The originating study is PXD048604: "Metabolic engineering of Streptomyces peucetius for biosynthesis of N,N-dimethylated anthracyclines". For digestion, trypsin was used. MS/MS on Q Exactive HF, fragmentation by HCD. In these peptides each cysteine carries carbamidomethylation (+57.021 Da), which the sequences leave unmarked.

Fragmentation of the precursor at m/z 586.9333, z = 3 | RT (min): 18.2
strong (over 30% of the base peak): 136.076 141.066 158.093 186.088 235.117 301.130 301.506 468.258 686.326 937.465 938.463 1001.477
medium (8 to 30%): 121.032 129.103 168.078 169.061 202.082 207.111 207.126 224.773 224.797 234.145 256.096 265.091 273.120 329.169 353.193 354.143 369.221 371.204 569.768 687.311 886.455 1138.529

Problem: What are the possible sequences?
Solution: NANSAYHDTVAM[+15.9949]PHSK
Certainty: high

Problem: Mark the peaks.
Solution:
| m/z | ion |
|---|---|
| 129.103 | y1-H2O |
| 136.076 | immonium Y |
| 158.093 | a2 |
| 168.078 | b2-H2O |
| 169.061 | b2-NH3 |
| 186.088 | b2 |
| 202.082 | int. NS |
| 207.126 | int. PH-CO |
| 234.145 | y2 |
| 235.117 | int. PH |
| 273.120 | int. ANS |
| 301.130 | int. YH |
| 353.193 | y3-H2O |
| 354.143 | int. HDT |
| 371.204 | y3 |
| 468.258 | y4 |
| 569.768 | y10++ |
| 686.326 | y6 |
| 886.455 | y8 |
| 1001.477 | y9 |
| 1138.529 | y10 |

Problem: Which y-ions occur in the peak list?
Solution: y2, y3, y4, y6, y8, y9 and y10.